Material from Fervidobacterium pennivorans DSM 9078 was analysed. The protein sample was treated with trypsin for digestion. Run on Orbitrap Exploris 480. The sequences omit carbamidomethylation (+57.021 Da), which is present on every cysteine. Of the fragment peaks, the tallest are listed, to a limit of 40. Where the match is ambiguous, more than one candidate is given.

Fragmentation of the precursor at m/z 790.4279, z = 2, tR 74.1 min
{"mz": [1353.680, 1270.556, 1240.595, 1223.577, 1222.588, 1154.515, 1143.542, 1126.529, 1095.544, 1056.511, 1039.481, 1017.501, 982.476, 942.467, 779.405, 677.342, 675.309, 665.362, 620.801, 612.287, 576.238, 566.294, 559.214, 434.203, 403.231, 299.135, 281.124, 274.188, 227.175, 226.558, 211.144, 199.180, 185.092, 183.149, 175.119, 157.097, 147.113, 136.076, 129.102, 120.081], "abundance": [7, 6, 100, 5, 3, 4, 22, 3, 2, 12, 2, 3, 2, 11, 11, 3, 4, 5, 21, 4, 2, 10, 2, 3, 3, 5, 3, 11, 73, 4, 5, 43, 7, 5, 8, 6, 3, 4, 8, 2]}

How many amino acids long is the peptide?
It contains 13 residues.

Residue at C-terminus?
It is arginine (R).

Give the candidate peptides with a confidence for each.
ILIPSNYNVYEVR
Reliability: 0.99

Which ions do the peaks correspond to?
- imm. Y, 136.076
- PS-28 internal, 157.097
- y(1), 175.119
- IP-28 internal, 183.149
- PS internal, 185.092
- a(2), 199.180
- IP internal, 211.144
- b(2), 227.175
- y(2), 274.188
- PSN-18 internal, 281.124
- PSN internal, 299.135
- y(3), 403.231
- y(4), 566.294
- PSNYN internal, 576.238
- y(10)-17^2, 612.287
- y(10)^2, 620.801
- y(5), 665.362
- PSNYNV internal, 675.309
- y(11)^2, 677.342
- y(6), 779.405
- y(7), 942.467
- y(8)-17, 1039.481
- y(8), 1056.511
- y(9), 1143.542
- y(10)-18, 1222.588
- y(10)-17, 1223.577
- y(10), 1240.595
- y(11), 1353.680